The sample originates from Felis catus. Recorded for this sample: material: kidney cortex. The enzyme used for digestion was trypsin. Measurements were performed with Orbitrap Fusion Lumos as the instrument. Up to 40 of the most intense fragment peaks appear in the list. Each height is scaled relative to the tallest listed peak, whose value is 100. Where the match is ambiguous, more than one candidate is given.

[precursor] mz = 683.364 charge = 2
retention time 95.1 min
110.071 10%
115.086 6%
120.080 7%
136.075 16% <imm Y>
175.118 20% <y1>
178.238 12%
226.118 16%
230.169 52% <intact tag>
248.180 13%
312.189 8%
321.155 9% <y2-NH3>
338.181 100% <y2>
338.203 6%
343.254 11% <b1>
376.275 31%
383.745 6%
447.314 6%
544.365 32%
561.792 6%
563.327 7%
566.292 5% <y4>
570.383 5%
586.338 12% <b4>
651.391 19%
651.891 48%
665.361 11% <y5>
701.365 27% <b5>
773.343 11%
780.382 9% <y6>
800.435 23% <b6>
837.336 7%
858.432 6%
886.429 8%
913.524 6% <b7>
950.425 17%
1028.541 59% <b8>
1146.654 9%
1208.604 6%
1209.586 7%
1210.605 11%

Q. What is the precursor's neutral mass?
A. Neutral mass = 2 × (m/z − 1.00728) = 1364.713 Da.

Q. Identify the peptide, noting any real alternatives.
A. (tmt)-LGADDVIDYR [99%]

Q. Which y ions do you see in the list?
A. y1, y2, y4, y5 and y6.

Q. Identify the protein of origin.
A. Enoyl reductase (ER) domain-containing protein (RTN4IP1, A0ABI7VVM4), residues 248 to 257.

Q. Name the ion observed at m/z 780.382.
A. m/z 780.382 = y6; the last 6 residues (DVIDYR), charge 1+.